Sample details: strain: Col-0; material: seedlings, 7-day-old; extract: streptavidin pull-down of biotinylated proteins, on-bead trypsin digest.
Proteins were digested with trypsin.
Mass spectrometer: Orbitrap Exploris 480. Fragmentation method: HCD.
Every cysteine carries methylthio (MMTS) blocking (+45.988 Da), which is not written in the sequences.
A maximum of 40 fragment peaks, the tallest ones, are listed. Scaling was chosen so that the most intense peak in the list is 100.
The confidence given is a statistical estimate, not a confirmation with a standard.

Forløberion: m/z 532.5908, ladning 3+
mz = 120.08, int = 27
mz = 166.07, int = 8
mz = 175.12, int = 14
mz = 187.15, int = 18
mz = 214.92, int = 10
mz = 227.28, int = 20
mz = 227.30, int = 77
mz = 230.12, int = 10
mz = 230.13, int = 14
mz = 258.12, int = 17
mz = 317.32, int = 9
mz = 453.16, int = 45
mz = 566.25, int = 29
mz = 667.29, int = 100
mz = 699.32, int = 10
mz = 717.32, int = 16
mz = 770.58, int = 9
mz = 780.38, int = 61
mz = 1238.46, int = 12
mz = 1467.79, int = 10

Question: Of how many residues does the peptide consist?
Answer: Residue count: 13.

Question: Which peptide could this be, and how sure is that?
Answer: AWTTQEVITLCER (confident, 99%)

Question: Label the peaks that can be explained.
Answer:
| m/z | ion |
|---|---|
| 175.12 | y1 |
| 230.12 | int(TQ) |
| 230.13 | a2 |
| 258.12 | b2 |
| 453.16 | y3 |
| 566.25 | y4 |
| 667.29 | y5 |
| 699.32 | b6-H2O |
| 717.32 | b6 |
| 780.38 | y6 |

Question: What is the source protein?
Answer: Protein HIGH CHLOROPHYLL FLUORESCENCE PHENOTYPE 244, chloroplastic (HCF244, O65502), residues 285 to 297; number of other genes with the same peptide: 1.

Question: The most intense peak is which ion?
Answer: The signal at m/z 667.29 corresponds to y5, namely the last 5 residues (TLCER), charge 1+.

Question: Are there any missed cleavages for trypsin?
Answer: Missed sites: 0.

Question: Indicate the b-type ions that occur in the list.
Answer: b2 and b6.